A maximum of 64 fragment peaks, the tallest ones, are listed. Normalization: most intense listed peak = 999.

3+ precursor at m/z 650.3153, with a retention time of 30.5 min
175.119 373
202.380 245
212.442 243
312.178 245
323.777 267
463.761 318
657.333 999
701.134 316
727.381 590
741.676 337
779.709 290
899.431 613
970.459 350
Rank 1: RDQGSLHGGAAGDAGSTVHR, highly likely
Modified residues: none; Mass error: -1.0 ppm; Intensity explained: 61%; Backbone bonds with an ion: 6 of 19; From protein: Uncharacterized protein (LtaPh_2206691, A0A640KGV0); Position in protein: 151-170; Neutral mass: 1947.924 Da; Order not fixed by the main ion series: R1-L6, H7-A10, G12-D13, A14-V18
Annotated peaks:
| m/z | ion |
|---|---|
| 175.119 | y1 |
| 312.178 | y2 |
| 727.381 | y7 |
| 899.431 | y9 |
| 970.459 | y10 |
| 657.333 | b6 |

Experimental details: The study's record names Leishmania tarentolae and Trypanosoma cruzi cruzi. Protease for the digest: trypsin. These are HCD spectra acquired on Q Exactive.